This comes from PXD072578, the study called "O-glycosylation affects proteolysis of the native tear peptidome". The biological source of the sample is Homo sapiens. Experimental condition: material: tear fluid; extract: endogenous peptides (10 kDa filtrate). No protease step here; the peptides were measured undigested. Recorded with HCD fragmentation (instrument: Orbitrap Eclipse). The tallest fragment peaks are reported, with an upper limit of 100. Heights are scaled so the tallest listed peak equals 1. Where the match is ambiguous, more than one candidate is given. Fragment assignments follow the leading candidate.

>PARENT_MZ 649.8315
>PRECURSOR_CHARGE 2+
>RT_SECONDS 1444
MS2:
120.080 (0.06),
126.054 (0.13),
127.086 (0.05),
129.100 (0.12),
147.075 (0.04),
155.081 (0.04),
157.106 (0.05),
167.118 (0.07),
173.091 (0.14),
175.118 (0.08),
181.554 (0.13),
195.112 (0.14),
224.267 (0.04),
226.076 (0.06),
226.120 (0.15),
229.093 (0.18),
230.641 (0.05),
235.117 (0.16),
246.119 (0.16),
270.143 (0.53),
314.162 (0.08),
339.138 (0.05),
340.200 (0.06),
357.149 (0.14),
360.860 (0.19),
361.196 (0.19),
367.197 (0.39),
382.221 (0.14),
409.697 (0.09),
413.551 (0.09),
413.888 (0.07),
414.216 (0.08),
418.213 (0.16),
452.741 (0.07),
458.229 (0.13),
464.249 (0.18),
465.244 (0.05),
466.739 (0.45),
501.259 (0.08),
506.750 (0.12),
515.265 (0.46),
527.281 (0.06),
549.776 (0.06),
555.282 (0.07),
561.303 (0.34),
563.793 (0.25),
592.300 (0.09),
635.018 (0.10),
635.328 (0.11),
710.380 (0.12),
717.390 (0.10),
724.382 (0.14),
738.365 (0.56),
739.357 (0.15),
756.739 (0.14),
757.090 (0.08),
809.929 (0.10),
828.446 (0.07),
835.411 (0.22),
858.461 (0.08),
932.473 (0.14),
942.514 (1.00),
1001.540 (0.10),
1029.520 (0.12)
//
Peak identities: y9 at 942.514, b7 at 738.365, y3 at 270.143, b10++ at 515.265, b9++ at 466.739, y4 at 367.197, y6 at 561.303, b11++ at 563.793, b8 at 835.411, y5 at 464.249, b3 at 229.093, b8++ at 418.213, internal QP at 226.120, internal PQR at 382.221, b4 at 357.149, y2 at 173.091, internal PP at 195.112, b9 at 932.473, b9-NH3++ at 458.229, b10 at 1029.520, b10-NH3++ at 506.750, b8-NH3++ at 409.697, y8-NH3 at 828.446, internal PP-CO at 167.118, b11-NH3++ at 555.282, y10-NH3++ at 527.281, b4-H2O at 339.138, y2-H2O at 155.081
Candidates, best first: {"GGNQPQRPPPPPG": "99%"}
Modified residues: none | Molecular formula: C56H87N19O17 | Precursor error: -3.3 ppm | Intensity explained: 65% | From protein: Basic salivary proline-rich protein 4 (PRB4, P10163) | Order not fixed by the main ion series: G1-N3, P5-R7, P12-G13